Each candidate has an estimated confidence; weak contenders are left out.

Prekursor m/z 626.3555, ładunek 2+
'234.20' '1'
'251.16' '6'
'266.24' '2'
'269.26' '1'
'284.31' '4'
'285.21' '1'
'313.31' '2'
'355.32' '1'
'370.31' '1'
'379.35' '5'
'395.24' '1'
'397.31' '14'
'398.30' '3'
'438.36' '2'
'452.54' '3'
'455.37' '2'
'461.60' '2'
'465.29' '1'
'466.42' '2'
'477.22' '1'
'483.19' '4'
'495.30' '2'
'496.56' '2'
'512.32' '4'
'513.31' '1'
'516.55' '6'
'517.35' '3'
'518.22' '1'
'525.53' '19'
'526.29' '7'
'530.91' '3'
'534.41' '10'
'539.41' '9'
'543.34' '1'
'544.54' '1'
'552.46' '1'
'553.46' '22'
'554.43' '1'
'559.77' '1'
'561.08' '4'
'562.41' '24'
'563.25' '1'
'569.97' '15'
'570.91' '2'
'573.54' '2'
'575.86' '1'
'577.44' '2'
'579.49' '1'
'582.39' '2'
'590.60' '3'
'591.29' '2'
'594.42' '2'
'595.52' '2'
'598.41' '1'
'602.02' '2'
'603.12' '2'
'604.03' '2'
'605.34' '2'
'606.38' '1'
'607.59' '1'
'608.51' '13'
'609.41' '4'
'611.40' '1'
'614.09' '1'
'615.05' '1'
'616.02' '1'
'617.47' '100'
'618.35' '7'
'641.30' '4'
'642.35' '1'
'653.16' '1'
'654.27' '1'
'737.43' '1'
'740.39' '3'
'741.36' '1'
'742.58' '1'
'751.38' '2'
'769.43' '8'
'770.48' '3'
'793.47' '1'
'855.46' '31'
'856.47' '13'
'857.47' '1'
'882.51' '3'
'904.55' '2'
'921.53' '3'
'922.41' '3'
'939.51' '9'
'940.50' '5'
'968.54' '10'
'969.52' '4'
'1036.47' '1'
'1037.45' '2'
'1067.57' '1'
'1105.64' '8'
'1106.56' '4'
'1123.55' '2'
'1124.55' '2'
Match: IAQGLKEDLHK
Match confidence: almost certain, 99%
Explained intensity: 64%
Bond coverage: 10 of 10
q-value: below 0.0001
Observed mass: 1250.696 Da
Residues the ladder does not order: none
Marked peaks: 266.24 y2-H2O | 284.31 y2 | 313.31 b3 | 397.31 y3 | 398.30 y3 iso1 | 483.19 b5 | 495.30 y4-NH3 | 512.32 y4 | 513.31 y4 iso1 | 525.53 y9-H2O 2+ | 534.41 y9 2+ | 553.46 b10 2+ | 569.97 y10 2+ | 617.47 prec-H2O 2+ | 641.30 y5 | 642.35 y5 iso1 | 740.39 b7 | 741.36 b7 iso1 | 751.38 y6-H2O | 769.43 y6 | 770.48 y6 iso1 | 855.46 b8 | 856.47 b8 iso1 | 882.51 y7 | 921.53 y8-H2O | 939.51 y8 | 940.50 y8 iso1 | 968.54 b9 | 969.52 b9 iso1 | 1105.64 b10 | 1106.56 b10 iso1

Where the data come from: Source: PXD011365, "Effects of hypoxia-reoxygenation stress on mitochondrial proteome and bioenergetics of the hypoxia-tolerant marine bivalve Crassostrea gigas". The sample under study is from Magallana gigas. Sample conditions: material: gill mitochondria; extract: phosphoprotein-enriched mitochondrial proteins. The peptides come from proteins digested with trypsin. Fragment masses are of low resolution, good to about 0.5 m/z.